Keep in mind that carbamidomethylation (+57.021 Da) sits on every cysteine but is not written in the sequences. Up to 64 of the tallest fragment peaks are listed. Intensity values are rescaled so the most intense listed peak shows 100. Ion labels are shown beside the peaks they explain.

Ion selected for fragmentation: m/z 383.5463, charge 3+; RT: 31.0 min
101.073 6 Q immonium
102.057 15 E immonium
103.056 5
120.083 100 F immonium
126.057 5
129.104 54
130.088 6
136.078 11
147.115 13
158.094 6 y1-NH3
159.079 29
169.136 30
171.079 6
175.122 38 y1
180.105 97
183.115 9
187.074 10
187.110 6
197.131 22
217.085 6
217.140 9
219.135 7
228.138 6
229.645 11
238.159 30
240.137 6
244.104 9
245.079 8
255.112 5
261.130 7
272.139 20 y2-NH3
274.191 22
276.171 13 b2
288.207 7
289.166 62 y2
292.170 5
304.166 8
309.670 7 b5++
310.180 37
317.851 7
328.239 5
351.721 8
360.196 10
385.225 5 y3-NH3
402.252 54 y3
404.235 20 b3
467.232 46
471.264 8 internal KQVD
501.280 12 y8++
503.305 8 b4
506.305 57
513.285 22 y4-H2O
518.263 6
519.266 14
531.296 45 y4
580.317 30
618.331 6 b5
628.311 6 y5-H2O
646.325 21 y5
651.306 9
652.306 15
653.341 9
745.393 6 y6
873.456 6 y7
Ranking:
1) FKQVDELNR (prob. 99%)
Modifications: none
Mass error: +16.1 ppm
Intensity explained: 41%
Bonds covered: 8 of 8
From protein: UDP-N-acetylglucosamine 1-carboxyvinyltransferase (murAB, A0A1D2LBL5)
Location: 335-343
Order not fixed by the main ion series: none

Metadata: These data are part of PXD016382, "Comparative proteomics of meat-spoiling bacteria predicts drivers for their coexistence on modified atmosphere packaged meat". Experimental condition: material: bacterial cells; medium: meat simulation medium; time: exponential growth phase. The digesting enzyme was trypsin. Mass spectrometer Q Exactive HF-X, fragmentation HCD.